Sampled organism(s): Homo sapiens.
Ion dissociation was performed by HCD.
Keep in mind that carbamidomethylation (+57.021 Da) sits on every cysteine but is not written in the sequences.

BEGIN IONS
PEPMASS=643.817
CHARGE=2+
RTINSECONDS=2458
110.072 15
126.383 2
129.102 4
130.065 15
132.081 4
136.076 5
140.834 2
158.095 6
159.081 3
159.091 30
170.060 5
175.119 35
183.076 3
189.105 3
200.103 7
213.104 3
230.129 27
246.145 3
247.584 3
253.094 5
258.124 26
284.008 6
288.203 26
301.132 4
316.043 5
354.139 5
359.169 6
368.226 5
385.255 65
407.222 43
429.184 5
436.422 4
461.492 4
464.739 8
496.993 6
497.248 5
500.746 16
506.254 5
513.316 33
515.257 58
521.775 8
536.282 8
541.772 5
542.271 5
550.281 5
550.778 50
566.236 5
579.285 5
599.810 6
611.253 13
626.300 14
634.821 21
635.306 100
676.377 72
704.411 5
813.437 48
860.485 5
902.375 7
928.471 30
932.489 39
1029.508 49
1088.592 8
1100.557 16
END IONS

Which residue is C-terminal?
R = arginine.

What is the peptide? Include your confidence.
  WATDHYQPLR - firm

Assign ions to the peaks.
110.072 is imm H | 136.076 is imm Y | 158.095 is y1-NH3 | 159.091 is imm W | 175.119 is y1 | 230.129 is a2 | 253.094 is int. DH | 258.124 is b2 | 288.203 is y2 | 301.132 is int. HY | 354.139 is int. TDH | 359.169 is b3 | 368.226 is y3-NH3 | 385.255 is y3 | 407.222 is y6 2+ | 464.739 is y7 2+ | 506.254 is y8-H2O 2+ | 513.316 is y4 | 515.257 is y8 2+ | 541.772 is y9-H2O 2+ | 542.271 is y9-NH3 2+ | 550.778 is y9 2+ | 611.253 is b5 | 634.821 is p-H2O 2+ | 635.306 is p-NH3 2+ | 676.377 is y5 | 813.437 is y6 | 902.375 is b7 | 928.471 is y7 | 1029.508 is y8 | 1100.557 is y9

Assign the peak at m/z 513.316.
You are looking at y4 at m/z 513.316, which corresponds to the last 4 residues (QPLR), charge 1+.

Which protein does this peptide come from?
Transcription initiation factor TFIID subunit 5 (TAF5, Q15542), residues 612 to 621.